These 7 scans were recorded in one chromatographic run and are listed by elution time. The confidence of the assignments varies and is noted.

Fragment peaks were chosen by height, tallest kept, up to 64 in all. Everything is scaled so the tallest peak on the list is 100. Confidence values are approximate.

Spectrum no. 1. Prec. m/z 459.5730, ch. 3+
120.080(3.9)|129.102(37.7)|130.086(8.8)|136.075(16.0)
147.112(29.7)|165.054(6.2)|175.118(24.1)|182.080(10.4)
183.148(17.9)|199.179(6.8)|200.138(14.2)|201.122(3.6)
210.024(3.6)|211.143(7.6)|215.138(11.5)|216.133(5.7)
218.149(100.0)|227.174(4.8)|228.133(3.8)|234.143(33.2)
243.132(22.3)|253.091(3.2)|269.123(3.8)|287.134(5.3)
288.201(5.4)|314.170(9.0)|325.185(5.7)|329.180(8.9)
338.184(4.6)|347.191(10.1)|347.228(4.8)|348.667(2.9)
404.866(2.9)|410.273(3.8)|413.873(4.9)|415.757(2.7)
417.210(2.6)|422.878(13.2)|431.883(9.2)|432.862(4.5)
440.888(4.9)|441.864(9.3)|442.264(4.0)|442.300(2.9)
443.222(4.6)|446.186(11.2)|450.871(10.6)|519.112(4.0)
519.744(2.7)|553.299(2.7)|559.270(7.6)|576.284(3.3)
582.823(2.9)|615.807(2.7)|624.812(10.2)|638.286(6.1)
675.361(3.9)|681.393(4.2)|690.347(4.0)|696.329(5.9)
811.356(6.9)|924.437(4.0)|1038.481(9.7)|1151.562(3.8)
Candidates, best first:
1. KPLNIDHLSD[-18.0106]DK [tentative]
2. KPLNIDHLSDD[-18.0106]K [tentative]
3. KPLNIDHLS[-18.0106]DDK [doubtful]
Precursor neutral mass: 1375.697 Da
Identified fragments, taking the likeliest candidate:
120.080(3.9) unknown|129.102(37.7) y1-H2O+|130.086(8.8) y1-NH3+|136.075(16.0) unknown
147.112(29.7) y1+|165.054(6.2) unknown|175.118(24.1) unknown|182.080(10.4) unknown
183.148(17.9) unknown|199.179(6.8) unknown|200.138(14.2) unknown|201.122(3.6) unknown
210.024(3.6) unknown|211.143(7.6) unknown|215.138(11.5) unknown|216.133(5.7) unknown
218.149(100.0) unknown|227.174(4.8) unknown|228.133(3.8) unknown|234.143(33.2) unknown
243.132(22.3) unknown|253.091(3.2) unknown|269.123(3.8) unknown|287.134(5.3) unknown
288.201(5.4) unknown|314.170(9.0) unknown|325.185(5.7) unknown|329.180(8.9) unknown
338.184(4.6) unknown|347.191(10.1) unknown|347.228(4.8) unknown|348.667(2.9) y6++
404.866(2.9) unknown|410.273(3.8) unknown|413.873(4.9) unknown|415.757(2.7) unknown
417.210(2.6) unknown|422.878(13.2) unknown|431.883(9.2) unknown|432.862(4.5) unknown
440.888(4.9) unknown|441.864(9.3) unknown|442.264(4.0) unknown|442.300(2.9) unknown
443.222(4.6) unknown|446.186(11.2) y4+|450.871(10.6) unknown|519.112(4.0) unknown
519.744(2.7) y9++|553.299(2.7) unknown|559.270(7.6) y5+|576.284(3.3) y10++
582.823(2.9) unknown|615.807(2.7) b11++|624.812(10.2) y11++|638.286(6.1) unknown
675.361(3.9) unknown|681.393(4.2) b6+|690.347(4.0) unknown|696.329(5.9) y6+
811.356(6.9) y7+|924.437(4.0) y8+|1038.481(9.7) y9+|1151.562(3.8) y10+

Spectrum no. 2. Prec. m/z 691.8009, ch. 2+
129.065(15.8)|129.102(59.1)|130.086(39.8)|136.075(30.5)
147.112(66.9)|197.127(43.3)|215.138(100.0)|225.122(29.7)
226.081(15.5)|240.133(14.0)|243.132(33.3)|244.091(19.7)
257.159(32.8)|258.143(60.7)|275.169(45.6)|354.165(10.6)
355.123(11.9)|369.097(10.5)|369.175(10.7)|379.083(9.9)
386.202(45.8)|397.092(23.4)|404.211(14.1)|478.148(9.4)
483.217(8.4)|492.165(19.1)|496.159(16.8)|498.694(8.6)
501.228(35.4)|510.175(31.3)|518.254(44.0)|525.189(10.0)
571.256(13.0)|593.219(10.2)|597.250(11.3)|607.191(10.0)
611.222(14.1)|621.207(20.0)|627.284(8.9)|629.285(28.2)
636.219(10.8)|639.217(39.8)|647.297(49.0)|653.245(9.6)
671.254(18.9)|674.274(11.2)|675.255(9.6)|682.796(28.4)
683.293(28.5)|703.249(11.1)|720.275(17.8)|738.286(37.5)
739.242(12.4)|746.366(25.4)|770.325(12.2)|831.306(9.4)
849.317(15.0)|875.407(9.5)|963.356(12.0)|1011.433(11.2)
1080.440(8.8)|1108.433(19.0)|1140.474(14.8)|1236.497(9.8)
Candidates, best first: no confident match
Precursor neutral mass: 1381.587 Da

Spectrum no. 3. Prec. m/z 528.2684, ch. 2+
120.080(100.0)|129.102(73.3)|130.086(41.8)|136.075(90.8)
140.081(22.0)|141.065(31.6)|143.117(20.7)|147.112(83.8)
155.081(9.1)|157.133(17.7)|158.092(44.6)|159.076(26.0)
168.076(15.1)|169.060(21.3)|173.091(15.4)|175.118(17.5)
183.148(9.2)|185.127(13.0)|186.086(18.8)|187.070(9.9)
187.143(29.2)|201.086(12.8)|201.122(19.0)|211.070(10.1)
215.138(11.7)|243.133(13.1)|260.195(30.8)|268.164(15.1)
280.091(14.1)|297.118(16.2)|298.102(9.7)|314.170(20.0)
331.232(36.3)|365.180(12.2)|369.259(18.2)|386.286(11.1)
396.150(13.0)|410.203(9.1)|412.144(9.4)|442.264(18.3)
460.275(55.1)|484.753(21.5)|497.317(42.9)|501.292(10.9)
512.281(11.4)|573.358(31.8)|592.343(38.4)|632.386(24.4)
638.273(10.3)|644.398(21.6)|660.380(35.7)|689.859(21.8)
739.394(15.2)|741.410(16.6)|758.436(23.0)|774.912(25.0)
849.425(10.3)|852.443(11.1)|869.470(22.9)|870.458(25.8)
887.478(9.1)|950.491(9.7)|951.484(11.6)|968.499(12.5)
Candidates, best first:
1. N[-17.0265]AENAIEALK [tentative]
2. NAEN[-17.0265]AIEALK [doubtful]
Precursor neutral mass: 1054.522 Da
Identified fragments, taking the likeliest candidate:
120.080(100.0) unknown|129.102(73.3) y1-H2O+|130.086(41.8) y1-NH3+|136.075(90.8) unknown
140.081(22.0) unknown|141.065(31.6) a2+|143.117(20.7) unknown|147.112(83.8) y1+
155.081(9.1) unknown|157.133(17.7) unknown|158.092(44.6) unknown|159.076(26.0) unknown
168.076(15.1) unknown|169.060(21.3) b2+|173.091(15.4) unknown|175.118(17.5) unknown
183.148(9.2) unknown|185.127(13.0) unknown|186.086(18.8) unknown|187.070(9.9) unknown
187.143(29.2) unknown|201.086(12.8) unknown|201.122(19.0) unknown|211.070(10.1) unknown
215.138(11.7) unknown|243.133(13.1) unknown|260.195(30.8) y2+|268.164(15.1) unknown
280.091(14.1) b3-H2O+|297.118(16.2) unknown|298.102(9.7) b3+|314.170(20.0) AIE internal
331.232(36.3) y3+|365.180(12.2) unknown|369.259(18.2) unknown|386.286(11.1) unknown
396.150(13.0) unknown|410.203(9.1) unknown|412.144(9.4) b4+|442.264(18.3) y4-H2O+
460.275(55.1) y4+|484.753(21.5) unknown|497.317(42.9) unknown|501.292(10.9) unknown
512.281(11.4) unknown|573.358(31.8) y5+|592.343(38.4) unknown|632.386(24.4) unknown
638.273(10.3) unknown|644.398(21.6) y6+|660.380(35.7) unknown|689.859(21.8) unknown
739.394(15.2) unknown|741.410(16.6) y7-NH3+|758.436(23.0) y7+|774.912(25.0) unknown
849.425(10.3) unknown|852.443(11.1) unknown|869.470(22.9) y8-H2O+|870.458(25.8) y8-NH3+
887.478(9.1) y8+|950.491(9.7) unknown|951.484(11.6) unknown|968.499(12.5) unknown

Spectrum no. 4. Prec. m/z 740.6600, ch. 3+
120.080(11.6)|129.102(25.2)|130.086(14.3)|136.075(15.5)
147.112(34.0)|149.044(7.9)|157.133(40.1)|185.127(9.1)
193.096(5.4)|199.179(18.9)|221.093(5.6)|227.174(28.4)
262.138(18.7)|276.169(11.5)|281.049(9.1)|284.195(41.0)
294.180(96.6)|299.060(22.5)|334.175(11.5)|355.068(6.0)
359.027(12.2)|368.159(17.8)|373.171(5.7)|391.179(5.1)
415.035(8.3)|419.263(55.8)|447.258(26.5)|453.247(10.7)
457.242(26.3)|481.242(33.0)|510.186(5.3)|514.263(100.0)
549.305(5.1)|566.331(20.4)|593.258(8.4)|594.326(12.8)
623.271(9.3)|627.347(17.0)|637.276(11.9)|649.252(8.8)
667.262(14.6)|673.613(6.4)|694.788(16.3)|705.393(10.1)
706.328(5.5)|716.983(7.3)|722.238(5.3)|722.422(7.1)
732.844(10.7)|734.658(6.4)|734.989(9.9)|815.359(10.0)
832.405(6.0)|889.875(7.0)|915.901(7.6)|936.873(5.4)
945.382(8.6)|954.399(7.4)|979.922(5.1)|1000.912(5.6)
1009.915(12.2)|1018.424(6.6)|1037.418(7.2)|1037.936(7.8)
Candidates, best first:
1. ALQEAHQQTLDDLQAEEDK + a calcium ion in place of two protons (+37.947 Da) (site open) [fairly confident]
Precursor neutral mass: 2218.958 Da
Identified fragments:
120.080(11.6) unknown|129.102(25.2) y1-H2O+|130.086(14.3) y1-NH3+|136.075(15.5) unknown
147.112(34.0) y1+|149.044(7.9) unknown|157.133(40.1) a2+|185.127(9.1) b2+
193.096(5.4) unknown|199.179(18.9) unknown|221.093(5.6) unknown|227.174(28.4) unknown
262.138(18.7) y2+|276.169(11.5) unknown|281.049(9.1) unknown|284.195(41.0) unknown
294.180(96.6) unknown|299.060(22.5) unknown|334.175(11.5) unknown|355.068(6.0) unknown
359.027(12.2) unknown|368.159(17.8) unknown|373.171(5.7) y3-H2O+|391.179(5.1) y3+
415.035(8.3) unknown|419.263(55.8) unknown|447.258(26.5) unknown|453.247(10.7) unknown
457.242(26.3) unknown|481.242(33.0) unknown|510.186(5.3) unknown|514.263(100.0) unknown
549.305(5.1) unknown|566.331(20.4) unknown|593.258(8.4) unknown|594.326(12.8) unknown
623.271(9.3) unknown|627.347(17.0) unknown|637.276(11.9) b11++|649.252(8.8) y11-NH3++
667.262(14.6) unknown|673.613(6.4) unknown|694.788(16.3) b12++|705.393(10.1) unknown
706.328(5.5) unknown|716.983(7.3) y18+++|722.238(5.3) unknown|722.422(7.1) unknown
732.844(10.7) unknown|734.658(6.4) precursor-H2O+++|734.989(9.9) precursor-NH3+++|815.359(10.0) b14++
832.405(6.0) y7+|889.875(7.0) y15++|915.901(7.6) unknown|936.873(5.4) unknown
945.382(8.6) y16-H2O++|954.399(7.4) y16++|979.922(5.1) b17++|1000.912(5.6) unknown
1009.915(12.2) y17-NH3++|1018.424(6.6) y17++|1037.418(7.2) unknown|1037.936(7.8) unknown

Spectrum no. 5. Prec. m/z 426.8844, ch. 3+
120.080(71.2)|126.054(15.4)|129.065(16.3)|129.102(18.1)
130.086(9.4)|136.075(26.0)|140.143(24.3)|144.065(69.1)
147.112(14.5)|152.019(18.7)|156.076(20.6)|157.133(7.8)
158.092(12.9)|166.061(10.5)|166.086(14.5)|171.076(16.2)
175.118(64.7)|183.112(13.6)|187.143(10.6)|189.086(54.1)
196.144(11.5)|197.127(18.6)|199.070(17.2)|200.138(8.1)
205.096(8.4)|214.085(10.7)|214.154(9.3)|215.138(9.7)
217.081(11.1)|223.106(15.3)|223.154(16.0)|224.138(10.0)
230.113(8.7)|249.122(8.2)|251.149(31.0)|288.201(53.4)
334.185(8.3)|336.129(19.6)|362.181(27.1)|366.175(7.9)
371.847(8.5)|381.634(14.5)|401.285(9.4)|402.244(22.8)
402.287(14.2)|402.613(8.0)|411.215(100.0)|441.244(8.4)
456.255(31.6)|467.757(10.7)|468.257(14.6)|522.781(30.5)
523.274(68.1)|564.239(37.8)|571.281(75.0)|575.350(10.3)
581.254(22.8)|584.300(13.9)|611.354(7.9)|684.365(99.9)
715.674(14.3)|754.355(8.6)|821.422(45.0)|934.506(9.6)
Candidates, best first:
1. DTQLHLDD[-18.0106]ALR [leaning]
2. DTQLHLD[-18.0106]DALR [doubtful]
Precursor neutral mass: 1277.631 Da
Identified fragments, taking the likeliest candidate:
120.080(71.2) unknown|126.054(15.4) unknown|129.065(16.3) unknown|129.102(18.1) unknown
130.086(9.4) unknown|136.075(26.0) unknown|140.143(24.3) unknown|144.065(69.1) unknown
147.112(14.5) unknown|152.019(18.7) unknown|156.076(20.6) unknown|157.133(7.8) unknown
158.092(12.9) y1-NH3+|166.061(10.5) unknown|166.086(14.5) unknown|171.076(16.2) unknown
175.118(64.7) y1+|183.112(13.6) unknown|187.143(10.6) unknown|189.086(54.1) a2+
196.144(11.5) unknown|197.127(18.6) unknown|199.070(17.2) b2-H2O+|200.138(8.1) unknown
205.096(8.4) unknown|214.085(10.7) unknown|214.154(9.3) unknown|215.138(9.7) unknown
217.081(11.1) b2+|223.106(15.3) unknown|223.154(16.0) LH-CO internal|224.138(10.0) unknown
230.113(8.7) TQ internal|249.122(8.2) unknown|251.149(31.0) LH internal|288.201(53.4) y2+
334.185(8.3) unknown|336.129(19.6) unknown|362.181(27.1) unknown|366.175(7.9) HLD internal
371.847(8.5) unknown|381.634(14.5) unknown|401.285(9.4) unknown|402.244(22.8) unknown
402.287(14.2) unknown|402.613(8.0) unknown|411.215(100.0) y7++|441.244(8.4) unknown
456.255(31.6) y4+|467.757(10.7) y8++|468.257(14.6) unknown|522.781(30.5) y9-H2O++
523.274(68.1) y9-NH3++|564.239(37.8) unknown|571.281(75.0) y5+|575.350(10.3) unknown
581.254(22.8) unknown|584.300(13.9) unknown|611.354(7.9) unknown|684.365(99.9) y6+
715.674(14.3) unknown|754.355(8.6) unknown|821.422(45.0) y7+|934.506(9.6) y8+

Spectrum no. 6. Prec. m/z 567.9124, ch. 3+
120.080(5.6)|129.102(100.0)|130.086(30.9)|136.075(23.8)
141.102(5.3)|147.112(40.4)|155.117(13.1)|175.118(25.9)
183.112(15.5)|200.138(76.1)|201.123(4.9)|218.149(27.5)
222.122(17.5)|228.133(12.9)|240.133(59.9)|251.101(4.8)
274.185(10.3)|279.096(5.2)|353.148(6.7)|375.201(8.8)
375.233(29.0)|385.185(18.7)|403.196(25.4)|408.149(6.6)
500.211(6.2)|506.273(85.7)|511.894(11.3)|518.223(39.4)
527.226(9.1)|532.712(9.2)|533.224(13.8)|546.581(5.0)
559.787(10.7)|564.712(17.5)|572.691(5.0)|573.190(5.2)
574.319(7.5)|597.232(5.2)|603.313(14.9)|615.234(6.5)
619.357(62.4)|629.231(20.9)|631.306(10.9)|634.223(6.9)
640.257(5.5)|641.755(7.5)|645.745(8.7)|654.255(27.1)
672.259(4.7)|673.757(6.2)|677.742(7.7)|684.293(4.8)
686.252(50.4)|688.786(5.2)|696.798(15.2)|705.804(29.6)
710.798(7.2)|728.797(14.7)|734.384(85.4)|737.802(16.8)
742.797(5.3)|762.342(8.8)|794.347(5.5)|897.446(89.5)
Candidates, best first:
1. NLTEEM[+15.9949]AGLDENIAK + a potassium ion in place of a proton (+37.956 Da) (site open) [tentative]
Precursor neutral mass: 1700.715 Da
Identified fragments:
120.080(5.6) unknown|129.102(100.0) y1-H2O+|130.086(30.9) y1-NH3+|136.075(23.8) unknown
141.102(5.3) unknown|147.112(40.4) y1+|155.117(13.1) unknown|175.118(25.9) unknown
183.112(15.5) unknown|200.138(76.1) a2+|201.123(4.9) y2-NH3+|218.149(27.5) y2+
222.122(17.5) unknown|228.133(12.9) b2+|240.133(59.9) unknown|251.101(4.8) unknown
274.185(10.3) unknown|279.096(5.2) unknown|353.148(6.7) unknown|375.201(8.8) unknown
375.233(29.0) unknown|385.185(18.7) unknown|403.196(25.4) unknown|408.149(6.6) unknown
500.211(6.2) unknown|506.273(85.7) unknown|511.894(11.3) unknown|518.223(39.4) unknown
527.226(9.1) unknown|532.712(9.2) unknown|533.224(13.8) unknown|546.581(5.0) precursor-CH4SO+++
559.787(10.7) unknown|564.712(17.5) unknown|572.691(5.0) unknown|573.190(5.2) unknown
574.319(7.5) y5+|597.232(5.2) unknown|603.313(14.9) unknown|615.234(6.5) unknown
619.357(62.4) unknown|629.231(20.9) unknown|631.306(10.9) unknown|634.223(6.9) unknown
640.257(5.5) unknown|641.755(7.5) unknown|645.745(8.7) unknown|654.255(27.1) unknown
672.259(4.7) unknown|673.757(6.2) unknown|677.742(7.7) unknown|684.293(4.8) unknown
686.252(50.4) unknown|688.786(5.2) unknown|696.798(15.2) unknown|705.804(29.6) y13-CH4SO++
710.798(7.2) unknown|728.797(14.7) y13-H2O++|734.384(85.4) unknown|737.802(16.8) y13++
742.797(5.3) unknown|762.342(8.8) unknown|794.347(5.5) y14++|897.446(89.5) unknown

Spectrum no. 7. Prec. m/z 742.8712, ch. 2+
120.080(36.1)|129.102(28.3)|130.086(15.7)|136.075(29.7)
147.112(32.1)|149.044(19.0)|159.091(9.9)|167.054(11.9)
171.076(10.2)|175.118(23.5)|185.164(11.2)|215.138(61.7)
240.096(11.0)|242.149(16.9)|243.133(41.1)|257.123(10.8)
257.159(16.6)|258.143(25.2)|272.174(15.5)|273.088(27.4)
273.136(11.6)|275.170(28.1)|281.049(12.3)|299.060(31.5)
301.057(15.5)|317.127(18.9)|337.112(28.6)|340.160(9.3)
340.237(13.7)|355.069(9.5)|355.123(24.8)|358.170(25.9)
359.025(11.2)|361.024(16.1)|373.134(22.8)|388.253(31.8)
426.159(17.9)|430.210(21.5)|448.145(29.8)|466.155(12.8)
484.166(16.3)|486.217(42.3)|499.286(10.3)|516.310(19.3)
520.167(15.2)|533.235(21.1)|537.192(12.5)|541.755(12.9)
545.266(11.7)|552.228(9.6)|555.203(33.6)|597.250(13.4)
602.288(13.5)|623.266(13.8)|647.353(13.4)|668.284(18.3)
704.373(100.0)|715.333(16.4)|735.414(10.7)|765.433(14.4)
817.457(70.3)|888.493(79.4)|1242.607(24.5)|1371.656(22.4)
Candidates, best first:
1. IED[-18.0106]EQALGMQLQK [leaning]
2. IEDE[-18.0106]QALGMQLQK [doubtful]
Precursor neutral mass: 1483.728 Da
Identified fragments, taking the likeliest candidate:
120.080(36.1) unknown|129.102(28.3) y1-H2O+|130.086(15.7) y1-NH3+|136.075(29.7) unknown
147.112(32.1) y1+|149.044(19.0) unknown|159.091(9.9) unknown|167.054(11.9) unknown
171.076(10.2) unknown|175.118(23.5) unknown|185.164(11.2) unknown|215.138(61.7) a2+
240.096(11.0) unknown|242.149(16.9) QL internal|243.133(41.1) b2+|257.123(10.8) unknown
257.159(16.6) y2-H2O+|258.143(25.2) y2-NH3+|272.174(15.5) unknown|273.088(27.4) unknown
273.136(11.6) unknown|275.170(28.1) y2+|281.049(12.3) unknown|299.060(31.5) unknown
301.057(15.5) unknown|317.127(18.9) GMQ internal|337.112(28.6) D[-18.0106]EQ-H2O internal|340.160(9.3) unknown
340.237(13.7) unknown|355.069(9.5) unknown|355.123(24.8) D[-18.0106]EQ internal|358.170(25.9) unknown
359.025(11.2) unknown|361.024(16.1) unknown|373.134(22.8) unknown|388.253(31.8) y3+
426.159(17.9) D[-18.0106]EQA internal|430.210(21.5) LGMQ internal|448.145(29.8) unknown|466.155(12.8) unknown
484.166(16.3) ED[-18.0106]EQ internal|486.217(42.3) unknown|499.286(10.3) y4-NH3+|516.310(19.3) y4+
520.167(15.2) unknown|533.235(21.1) unknown|537.192(12.5) unknown|541.755(12.9) unknown
545.266(11.7) unknown|552.228(9.6) unknown|555.203(33.6) unknown|597.250(13.4) b5+
602.288(13.5) unknown|623.266(13.8) unknown|647.353(13.4) y5+|668.284(18.3) b6+
704.373(100.0) y6+|715.333(16.4) unknown|735.414(10.7) unknown|765.433(14.4) unknown
817.457(70.3) y7+|888.493(79.4) y8+|1242.607(24.5) y11+|1371.656(22.4) y12+

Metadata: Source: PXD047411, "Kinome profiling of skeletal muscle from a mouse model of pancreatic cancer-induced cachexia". Derived from Mus musculus. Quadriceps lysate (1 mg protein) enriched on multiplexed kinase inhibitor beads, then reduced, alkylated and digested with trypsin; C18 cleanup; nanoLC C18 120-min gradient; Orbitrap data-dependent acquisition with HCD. Sample details: strain: C57BL/6J; material: quadriceps muscle; extract: multiplexed kinase inhibitor bead enrichment. Digestion protease: trypsin. Spectra were acquired by HCD fragmentation; the instrument was Q Exactive HF.